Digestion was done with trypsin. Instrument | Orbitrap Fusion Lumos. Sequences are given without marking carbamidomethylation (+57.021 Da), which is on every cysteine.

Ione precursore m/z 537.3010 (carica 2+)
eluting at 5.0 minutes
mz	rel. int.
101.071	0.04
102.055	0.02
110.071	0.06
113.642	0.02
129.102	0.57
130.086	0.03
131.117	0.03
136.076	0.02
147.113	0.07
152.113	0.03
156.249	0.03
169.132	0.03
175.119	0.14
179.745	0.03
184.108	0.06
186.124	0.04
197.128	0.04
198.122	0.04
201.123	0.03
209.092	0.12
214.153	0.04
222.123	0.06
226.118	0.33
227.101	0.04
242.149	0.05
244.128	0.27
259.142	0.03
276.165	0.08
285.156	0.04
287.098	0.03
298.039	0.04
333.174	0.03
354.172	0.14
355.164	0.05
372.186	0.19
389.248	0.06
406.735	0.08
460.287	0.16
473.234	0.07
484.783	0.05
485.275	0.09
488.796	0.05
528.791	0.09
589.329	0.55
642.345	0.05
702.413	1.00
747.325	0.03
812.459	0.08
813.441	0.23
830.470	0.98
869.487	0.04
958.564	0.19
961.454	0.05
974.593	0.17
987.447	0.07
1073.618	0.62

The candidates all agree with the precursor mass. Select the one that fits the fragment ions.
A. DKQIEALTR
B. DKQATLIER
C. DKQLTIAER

The answer is A, DKQIEALTR. Matched b and y ions: 11 for A, 6 for B and 8 for C.

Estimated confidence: 99%
Interpreted peaks: 175.12 = y1; 276.17 = y2; 389.25 = y3; 460.29 = y4; 589.33 = y5; 702.41 = y6; 830.47 = y7; 958.56 = y8; 244.13 = b2; 372.19 = b3; 485.28 = b4; 259.14 = y2-NH3; 812.46 = y7-H2O; 813.44 = y7-NH3; 406.74 = y7-H2O 2+; 226.12 = b2-H2O; 227.10 = b2-NH3; 354.17 = b3-H2O; 355.16 = b3-NH3; 528.79 = p-NH3 2+; 214.15 = int QI-CO; 242.15 = int QI; 101.07 = immonium Q; 102.06 = immonium E